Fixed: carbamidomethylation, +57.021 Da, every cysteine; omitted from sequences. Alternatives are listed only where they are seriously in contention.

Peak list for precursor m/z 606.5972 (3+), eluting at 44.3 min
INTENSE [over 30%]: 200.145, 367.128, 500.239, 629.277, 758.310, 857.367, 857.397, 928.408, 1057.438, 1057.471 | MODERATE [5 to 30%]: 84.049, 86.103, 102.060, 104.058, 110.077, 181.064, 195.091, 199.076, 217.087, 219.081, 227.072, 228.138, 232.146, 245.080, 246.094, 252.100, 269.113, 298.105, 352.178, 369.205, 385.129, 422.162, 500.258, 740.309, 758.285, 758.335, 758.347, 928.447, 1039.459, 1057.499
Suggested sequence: EDASMNLEAVEEMHGR (99%)
Modified residues: none
Chemical formula: C72H116N22O29S2
Calculated mass: 1816.7720 Da
Mass error: -1.2 ppm
Share of listed intensity explained: 39%
Bonds covered: 9 of 15
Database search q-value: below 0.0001
Protein match: Urease accessory protein UreG (ureG, Q09066)
Residues: 73-88
Measured neutral mass: 1816.770 Da
Residues the ladder does not order: E1-D2, A3-L7, G15-R16
Labelled peaks:
232.15 → y2
369.21 → y3
500.24 → y4
629.28 → y5
758.34 → y6
857.40 → y7
928.45 → y8
1057.47 → y9
245.08 → b2
352.18 → y3-NH3
740.31 → y6-H2O
1039.46 → y9-H2O
227.07 → b2-H2O
298.11 → b3-H2O
385.13 → b4-H2O
102.06 → a1
217.09 → a2

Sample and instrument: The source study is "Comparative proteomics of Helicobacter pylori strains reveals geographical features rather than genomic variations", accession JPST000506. Proteins were cut into peptides with trypsin.